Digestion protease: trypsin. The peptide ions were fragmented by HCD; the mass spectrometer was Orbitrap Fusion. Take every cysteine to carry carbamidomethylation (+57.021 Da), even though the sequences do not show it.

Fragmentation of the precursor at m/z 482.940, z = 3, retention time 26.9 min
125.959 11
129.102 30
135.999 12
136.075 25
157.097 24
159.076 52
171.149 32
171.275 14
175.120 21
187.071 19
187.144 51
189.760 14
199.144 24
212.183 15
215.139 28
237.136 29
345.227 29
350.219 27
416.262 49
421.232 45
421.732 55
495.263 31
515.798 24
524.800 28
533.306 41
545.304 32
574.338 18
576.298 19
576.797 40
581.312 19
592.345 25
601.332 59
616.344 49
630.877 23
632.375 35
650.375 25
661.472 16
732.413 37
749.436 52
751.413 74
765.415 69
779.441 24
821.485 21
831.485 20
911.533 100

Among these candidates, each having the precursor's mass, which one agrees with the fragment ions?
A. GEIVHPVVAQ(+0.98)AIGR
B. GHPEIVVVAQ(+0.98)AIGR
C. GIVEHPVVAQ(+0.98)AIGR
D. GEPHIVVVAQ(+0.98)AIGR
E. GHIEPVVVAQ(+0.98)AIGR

Final answer: A, GEIVHPVVAQ(+0.98)AIGR. The number of matched b and y ions is 12 for A, 7 for B, 9 for C, 9 for D and 7 for E.

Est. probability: 0.99
Peak assignments: 159.076 is a2+ | 175.120 is y1+ | 187.071 is b2+ | 345.227 is y3+ | 350.219 is IVH internal | 416.262 is y4+ | 524.800 is y10++ | 545.304 is y5+ | 574.338 is y11++ | 616.344 is y6+ | 630.877 is y12++ | 732.413 is b7+ | 831.485 is b8+ | 911.533 is y9+